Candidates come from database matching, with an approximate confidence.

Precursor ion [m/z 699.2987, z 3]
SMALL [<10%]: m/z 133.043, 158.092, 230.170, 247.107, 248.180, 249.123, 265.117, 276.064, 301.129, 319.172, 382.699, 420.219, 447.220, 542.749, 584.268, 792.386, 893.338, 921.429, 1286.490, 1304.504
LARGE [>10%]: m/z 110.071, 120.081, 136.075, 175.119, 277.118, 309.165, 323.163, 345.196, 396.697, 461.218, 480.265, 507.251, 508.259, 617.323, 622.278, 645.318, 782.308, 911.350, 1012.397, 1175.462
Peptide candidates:
- [TMT6plex]-DYHFEYTEC[Carbamidomethyl]DSTGSR - almost certain
Intensity explained: 90%
Backbone bonds with an ion: 13 of 14
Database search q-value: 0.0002
Organism: Mus musculus
Precursor neutral mass: 2094.874 Da
Residues the ladder does not order: G13-S14
Fragment matches: 175.119 [y1]; 319.172 [y3]; 420.219 [y4]; 507.251 [y5]; 622.278 [y6]; 782.308 [y7]; 911.350 [y8]; 1012.397 [y9]; 1175.462 [y10]; 1304.504 [y11]; 345.196 [b1]; 508.259 [b2]; 645.318 [b3]; 323.163 [b3^2]; 792.386 [b4]; 396.697 [b4^2]; 921.429 [b5]; 461.218 [b5^2]; 542.749 [b6^2]; 158.092 [y1-NH3]; 893.338 [y8-H2O]; 1286.490 [y11-H2O]; 584.268 [b7-H2O^2]; 480.265 [a2]; 617.323 [a3]; 247.107 [internal YT-H2O]; 249.123 [internal FE-CO]; 265.117 [internal YT]; 276.064 [internal C[Carbamidomethyl]D]; 277.118 [internal FE]; 301.129 [internal YH]; 110.071 [Imm-H]; 120.081 [Imm-F]; 133.043 [Imm-C(cam)]; 136.075 [Imm-Y]; 230.170 [tag ion]

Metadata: Taxonomy: Mus musculus. The sample: material: primary lung fibroblasts; tmt channels: control, hypoosmotic, hyperosmotic, low temperature, high temperature (duplicates) mixed in one run. Protease for the digest: trypsin. Measured on Q Exactive (HCD).